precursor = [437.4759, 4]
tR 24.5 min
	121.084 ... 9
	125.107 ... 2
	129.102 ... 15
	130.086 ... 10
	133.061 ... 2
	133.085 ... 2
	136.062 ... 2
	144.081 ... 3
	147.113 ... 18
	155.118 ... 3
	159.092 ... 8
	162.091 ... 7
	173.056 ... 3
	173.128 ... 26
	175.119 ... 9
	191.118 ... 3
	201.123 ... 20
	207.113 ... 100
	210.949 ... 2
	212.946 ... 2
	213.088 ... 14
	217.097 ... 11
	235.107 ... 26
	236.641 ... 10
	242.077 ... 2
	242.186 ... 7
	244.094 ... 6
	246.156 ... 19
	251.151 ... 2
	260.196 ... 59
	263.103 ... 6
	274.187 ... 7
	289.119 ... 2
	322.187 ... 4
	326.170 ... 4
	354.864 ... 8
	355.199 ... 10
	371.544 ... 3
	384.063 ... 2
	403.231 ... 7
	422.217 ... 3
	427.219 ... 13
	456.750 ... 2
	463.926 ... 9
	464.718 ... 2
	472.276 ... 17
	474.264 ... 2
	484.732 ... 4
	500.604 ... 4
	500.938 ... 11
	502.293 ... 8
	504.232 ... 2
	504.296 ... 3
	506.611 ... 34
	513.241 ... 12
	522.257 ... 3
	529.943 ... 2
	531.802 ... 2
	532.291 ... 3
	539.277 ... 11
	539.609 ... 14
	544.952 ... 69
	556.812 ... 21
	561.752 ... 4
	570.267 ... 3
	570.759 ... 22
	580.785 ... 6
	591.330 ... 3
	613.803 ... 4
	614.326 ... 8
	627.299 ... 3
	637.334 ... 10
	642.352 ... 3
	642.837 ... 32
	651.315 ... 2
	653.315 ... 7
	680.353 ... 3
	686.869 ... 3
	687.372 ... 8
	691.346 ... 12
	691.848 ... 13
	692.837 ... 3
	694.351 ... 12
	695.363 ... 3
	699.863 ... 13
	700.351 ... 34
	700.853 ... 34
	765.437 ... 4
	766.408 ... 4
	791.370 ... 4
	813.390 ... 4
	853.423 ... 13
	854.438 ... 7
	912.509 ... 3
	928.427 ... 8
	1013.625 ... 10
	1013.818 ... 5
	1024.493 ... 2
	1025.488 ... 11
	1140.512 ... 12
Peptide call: LSFDGN[+0.9840]SLFRHPDIK
Reliability: firm
Calculated monoisotopic mass: 1745.8737 Da
Intensity explained: 34%
Source protein: Succinate--CoA ligase [ADP-forming] subunit beta (sucC, B8GYZ1)
Protein positions: 226-240
Observed mass: 1745.874 Da
Residues the ladder does not order: L1-S2, S7-L8, R10-H11, P12-D13
Fragment matches: 260.196: y2+; 700.853: y12++ 13C; 700.351: y12++; 642.837: y11++; 173.128: a2+; 556.812: y9++; 201.123: b2+; 147.113: y1+; 472.276: y4+; 129.102: y1-H2O+; 691.848: y12-H2O++ 13C; 691.346: y12-H2O++; 130.086: y1-NH3+; 236.641: y4++; 614.326: y10++; 242.186: y2-H2O+; 326.170: int. PDI; 765.437: y6+; 371.544: y9+++; 504.296: y8-H2O++; 912.509: y7+; 456.750: y7++

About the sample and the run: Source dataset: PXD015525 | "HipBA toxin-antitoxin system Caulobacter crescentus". Sampled organism(s): Caulobacter vibrioides NA1000. Recorded for this sample: strain: NA1000; material: cells; genotype: wild type; time: exponential phase; medium: PYE; extract: SCX fraction, IMAC phosphopeptide enrichment. enzyme=trypsin. Spectra were recorded on Q Exactive using HCD fragmentation.